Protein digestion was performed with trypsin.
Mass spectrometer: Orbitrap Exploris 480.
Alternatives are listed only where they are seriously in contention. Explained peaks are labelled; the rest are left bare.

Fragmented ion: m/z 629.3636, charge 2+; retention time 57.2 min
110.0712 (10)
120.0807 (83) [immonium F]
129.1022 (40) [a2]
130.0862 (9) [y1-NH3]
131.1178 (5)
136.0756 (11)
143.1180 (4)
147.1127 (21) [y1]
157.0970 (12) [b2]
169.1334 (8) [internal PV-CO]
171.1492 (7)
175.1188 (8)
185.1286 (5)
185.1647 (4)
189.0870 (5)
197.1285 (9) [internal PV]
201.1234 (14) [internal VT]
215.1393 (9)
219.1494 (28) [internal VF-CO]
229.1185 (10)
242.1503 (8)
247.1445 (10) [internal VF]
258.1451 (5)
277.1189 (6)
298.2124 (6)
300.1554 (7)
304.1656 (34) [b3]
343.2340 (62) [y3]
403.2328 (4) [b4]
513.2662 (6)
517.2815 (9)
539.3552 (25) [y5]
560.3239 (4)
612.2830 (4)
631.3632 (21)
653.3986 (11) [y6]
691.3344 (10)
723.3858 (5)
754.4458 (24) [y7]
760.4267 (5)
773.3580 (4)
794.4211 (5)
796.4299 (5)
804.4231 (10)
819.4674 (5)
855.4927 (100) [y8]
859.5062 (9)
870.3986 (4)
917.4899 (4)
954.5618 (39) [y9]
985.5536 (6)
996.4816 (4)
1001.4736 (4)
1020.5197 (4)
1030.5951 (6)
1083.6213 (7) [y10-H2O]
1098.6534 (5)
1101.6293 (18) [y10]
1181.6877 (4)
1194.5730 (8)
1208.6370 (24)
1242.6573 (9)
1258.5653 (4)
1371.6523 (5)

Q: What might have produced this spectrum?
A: GVFVTTNPVPVK [0.99]
Apparently also in the isolation window: IQFEIGAEDIHM(ox)NVEK (3+), giving 242.1503 -> b2; 773.3580 -> y6; 1001.4736 -> y8; 1258.5653 -> y11; 1371.6523 -> y12